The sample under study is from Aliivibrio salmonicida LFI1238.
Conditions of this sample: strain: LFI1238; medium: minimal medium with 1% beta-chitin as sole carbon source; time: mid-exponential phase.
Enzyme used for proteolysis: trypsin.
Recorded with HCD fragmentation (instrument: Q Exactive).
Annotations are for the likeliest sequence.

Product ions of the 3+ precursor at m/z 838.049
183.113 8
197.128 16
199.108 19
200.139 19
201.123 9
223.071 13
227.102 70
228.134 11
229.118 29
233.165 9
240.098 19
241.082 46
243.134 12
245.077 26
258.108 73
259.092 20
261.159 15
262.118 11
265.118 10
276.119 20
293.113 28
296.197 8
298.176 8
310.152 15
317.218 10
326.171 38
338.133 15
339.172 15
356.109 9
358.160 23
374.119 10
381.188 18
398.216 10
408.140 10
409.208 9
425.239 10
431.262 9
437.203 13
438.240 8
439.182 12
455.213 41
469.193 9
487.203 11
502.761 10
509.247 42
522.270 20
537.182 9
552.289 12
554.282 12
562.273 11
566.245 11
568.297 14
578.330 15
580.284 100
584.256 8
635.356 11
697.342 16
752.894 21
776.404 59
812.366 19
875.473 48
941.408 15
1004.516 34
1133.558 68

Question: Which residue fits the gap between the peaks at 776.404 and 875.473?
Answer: Measured gap 99.069 versus residue mass 99.068: a match to valine (V).

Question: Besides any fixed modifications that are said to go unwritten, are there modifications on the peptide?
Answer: Negative.

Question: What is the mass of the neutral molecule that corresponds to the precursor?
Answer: Applying (m/z − 1.00728) × 3 yields 2511.125 Da.

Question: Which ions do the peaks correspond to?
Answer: {"197.128": "int(PV)", "199.108": "int(EP-CO)", "201.123": "int(VE-CO)", "227.102": "int(EP)", "229.118": "int(VE)", "243.134": "int(EL)", "245.077": "int(ED)", "258.108": "y(2)-H2O", "259.092": "y(2)-NH3", "265.118": "int(EY-CO)", "276.119": "y(2)", "293.113": "int(EY)", "296.197": "int(PVV)", "310.152": "b(3)", "326.171": "int(PEV)", "339.172": "b(7)++", "356.109": "int(EDE-H2O)", "358.160": "int(VEE)", "374.119": "int(EDE)", "381.188": "b(4)", "408.140": "int(DEY)", "425.239": "int(PVVE)", "438.240": "b(9)++", "439.182": "y(3)", "455.213": "int(VEEP)", "487.203": "int(ELED)", "502.761": "b(10)++", "509.247": "b(5)", "537.182": "int(EDEY)", "552.289": "a(6)", "554.282": "int(PVVEE)", "562.273": "b(6)-H2O", "568.297": "int(PEVEL)", "580.284": "b(6)", "697.342": "int(PEVELE)", "776.404": "b(8)", "875.473": "b(9)", "1004.516": "b(10)", "1133.558": "b(11)"}

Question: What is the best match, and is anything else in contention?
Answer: ATHAQAPVVEEPEVELEDEYEQ
Match confidence: 0.99
Also possible: none

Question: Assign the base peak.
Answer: It is b(6) at m/z 580.284: the first 6 residues (ATHAQA), charge 1+.

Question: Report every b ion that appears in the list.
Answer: b3, b4, b5, b6, b7, b8, b9, b10 and b11.